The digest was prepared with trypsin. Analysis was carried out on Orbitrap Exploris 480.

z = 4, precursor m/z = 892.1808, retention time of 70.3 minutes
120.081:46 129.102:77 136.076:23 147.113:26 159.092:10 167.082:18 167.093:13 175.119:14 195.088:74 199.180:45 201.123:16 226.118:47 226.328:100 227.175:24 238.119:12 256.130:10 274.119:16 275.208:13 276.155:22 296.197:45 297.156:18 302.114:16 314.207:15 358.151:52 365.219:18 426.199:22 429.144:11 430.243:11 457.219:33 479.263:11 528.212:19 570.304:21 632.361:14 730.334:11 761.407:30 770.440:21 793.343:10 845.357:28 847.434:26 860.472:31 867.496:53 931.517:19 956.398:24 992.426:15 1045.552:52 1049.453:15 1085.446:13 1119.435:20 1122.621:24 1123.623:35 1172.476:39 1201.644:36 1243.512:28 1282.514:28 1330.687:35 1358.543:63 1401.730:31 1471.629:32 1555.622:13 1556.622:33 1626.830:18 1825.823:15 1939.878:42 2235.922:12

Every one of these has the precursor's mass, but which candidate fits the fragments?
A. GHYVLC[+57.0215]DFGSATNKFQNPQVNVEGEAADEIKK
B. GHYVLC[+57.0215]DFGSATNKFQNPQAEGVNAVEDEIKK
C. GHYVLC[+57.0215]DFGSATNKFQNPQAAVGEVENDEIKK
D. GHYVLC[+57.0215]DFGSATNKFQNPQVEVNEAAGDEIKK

Option B, GHYVLC[+57.0215]DFGSATNKFQNPQAEGVNAVEDEIKK.

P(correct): 0.99
Ion assignments: 129.102 is y1-H2O, 195.088 is b2, 358.151 is b3, 1045.552 is y9, 120.081 is imm. F, 1939.878 is b17, 1201.644 is y11, 1330.687 is y12, 457.219 is b4, 1401.730 is y13, 860.472 is y7, 761.407 is y6, 845.357 is b7, 147.113 is y1, 136.076 is imm. Y, 426.199 is int. PQAE, 570.304 is b5, 931.517 is y8, 297.156 is int. PQA, 1626.830 is y15, 1825.823 is b16, 1049.453 is b9, 992.426 is b8, 632.361 is y5, 167.093 is a2, 275.208 is y2, 730.334 is b6
Likely also present: VTLLDASEYEC[+57.0215]EVEK/2 at m/z 892.91, with 201.123 is b2, 276.155 is y2, 314.207 is b3, 793.343 is y6, 956.398 is y7, 1085.446 is y8, 1172.476 is y9, 1243.512 is y10, 1358.543 is y11, 1471.629 is y12